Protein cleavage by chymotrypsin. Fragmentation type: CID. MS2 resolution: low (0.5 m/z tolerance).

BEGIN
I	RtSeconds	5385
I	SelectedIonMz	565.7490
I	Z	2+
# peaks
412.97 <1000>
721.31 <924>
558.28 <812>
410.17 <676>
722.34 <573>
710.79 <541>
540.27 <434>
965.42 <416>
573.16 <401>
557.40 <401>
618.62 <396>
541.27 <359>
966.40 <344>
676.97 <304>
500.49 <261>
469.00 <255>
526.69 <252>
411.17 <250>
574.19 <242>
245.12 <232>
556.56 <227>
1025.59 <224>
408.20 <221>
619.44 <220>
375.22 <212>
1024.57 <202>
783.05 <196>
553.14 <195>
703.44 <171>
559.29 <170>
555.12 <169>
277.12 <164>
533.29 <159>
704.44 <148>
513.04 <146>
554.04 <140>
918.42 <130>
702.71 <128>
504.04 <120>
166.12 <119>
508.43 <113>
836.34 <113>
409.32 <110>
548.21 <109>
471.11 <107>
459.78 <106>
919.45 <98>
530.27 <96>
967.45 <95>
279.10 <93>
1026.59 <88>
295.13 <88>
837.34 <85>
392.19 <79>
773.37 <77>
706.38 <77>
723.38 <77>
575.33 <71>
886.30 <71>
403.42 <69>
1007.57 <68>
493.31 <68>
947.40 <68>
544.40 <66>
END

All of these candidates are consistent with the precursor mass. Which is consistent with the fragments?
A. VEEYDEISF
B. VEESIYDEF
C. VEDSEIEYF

It's B: VEESIYDEF. b and y ions matched in the spectrum: 3 for A, 9 for B and 2 for C.

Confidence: 0.99
Peaks accounted for: y1 (166.12), y2-H2O (277.12), y2 (295.13), y3-H2O (392.19), y3 (410.17), y3 iso1 (411.17), a5 (530.27), b5-H2O (540.27), b5 (558.28), b5 iso1 (559.29), y4 (573.16), b6 (721.31), y6 (773.37), b7 (836.34), b8-H2O (947.40), b8 (965.42)